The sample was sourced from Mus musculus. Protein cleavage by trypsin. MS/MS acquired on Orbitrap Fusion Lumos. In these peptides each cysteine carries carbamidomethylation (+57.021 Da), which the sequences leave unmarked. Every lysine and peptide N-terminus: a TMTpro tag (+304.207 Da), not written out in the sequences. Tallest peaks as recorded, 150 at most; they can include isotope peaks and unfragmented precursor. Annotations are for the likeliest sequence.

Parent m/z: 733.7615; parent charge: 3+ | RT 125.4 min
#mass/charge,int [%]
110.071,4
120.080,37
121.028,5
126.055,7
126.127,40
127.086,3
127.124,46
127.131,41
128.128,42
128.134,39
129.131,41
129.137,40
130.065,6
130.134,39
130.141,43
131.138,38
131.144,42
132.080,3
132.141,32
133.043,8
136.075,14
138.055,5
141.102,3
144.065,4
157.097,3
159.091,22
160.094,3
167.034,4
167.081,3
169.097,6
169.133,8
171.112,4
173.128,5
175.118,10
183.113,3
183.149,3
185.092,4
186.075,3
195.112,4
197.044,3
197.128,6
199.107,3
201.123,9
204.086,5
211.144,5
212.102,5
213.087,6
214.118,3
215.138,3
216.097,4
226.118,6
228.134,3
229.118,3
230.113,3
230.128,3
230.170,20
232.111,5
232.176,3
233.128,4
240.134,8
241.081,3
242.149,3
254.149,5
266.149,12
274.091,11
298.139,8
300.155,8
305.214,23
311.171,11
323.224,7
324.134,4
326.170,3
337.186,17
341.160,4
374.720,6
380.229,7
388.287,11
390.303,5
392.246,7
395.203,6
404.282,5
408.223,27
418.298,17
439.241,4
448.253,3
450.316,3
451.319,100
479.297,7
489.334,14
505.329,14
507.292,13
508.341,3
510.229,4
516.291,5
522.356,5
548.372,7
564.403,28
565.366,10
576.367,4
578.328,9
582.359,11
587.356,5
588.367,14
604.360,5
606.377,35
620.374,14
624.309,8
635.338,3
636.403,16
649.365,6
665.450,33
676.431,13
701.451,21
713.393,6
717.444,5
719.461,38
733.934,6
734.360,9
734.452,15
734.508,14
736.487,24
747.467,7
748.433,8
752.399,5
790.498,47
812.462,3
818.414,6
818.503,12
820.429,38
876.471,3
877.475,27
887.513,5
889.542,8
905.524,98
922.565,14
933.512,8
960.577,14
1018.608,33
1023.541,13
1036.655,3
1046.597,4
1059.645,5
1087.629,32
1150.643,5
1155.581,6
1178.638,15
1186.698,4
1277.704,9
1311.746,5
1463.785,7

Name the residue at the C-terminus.
That is lysine (K).

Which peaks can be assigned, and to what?
tag reporter = 126.127; tag reporter = 127.124; tag reporter = 127.131; tag reporter = 128.128; tag reporter = 128.134; tag reporter = 129.131; tag reporter = 129.137; tag reporter = 130.134; tag reporter = 130.141; tag reporter = 131.138; tag reporter = 131.144; tag reporter = 132.141; C(cam) immonium = 133.043; W immonium = 159.091; W immonium isotope = 160.094; internal LT-H2O = 197.128; internal DL-CO = 201.123; internal LT = 215.138; internal DL = 229.118; internal LAD = 300.155; intact tag = 305.214; b1 = 392.246; y1 = 451.319; b2 = 505.329; y2 = 564.403; b3-H2O = 588.367; b3 = 606.377; y3 = 665.450; b4-H2O = 701.451; b4 = 719.461; y4 = 736.487; b5 = 790.498; b6-H2O = 887.513; b6 = 905.524; y5 = 922.565; b7 = 1018.608; a8 = 1150.643; b8 = 1178.638; b9 = 1277.704; b10 = 1463.785

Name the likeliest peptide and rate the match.
#1 SLTLADLCVWATLK (high)

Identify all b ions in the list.
b1, b2, b3, b4, b5, b6, b7, b8, b9 and b10.

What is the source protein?
Bifunctional glutamate/proline--tRNA ligase (Eprs1, Q8CGC7), residues 116 to 129.

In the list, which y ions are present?
y1, y2, y3, y4 and y5.

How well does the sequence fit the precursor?
The theoretical m/z is 733.7616, which gives an error of -0.2 ppm.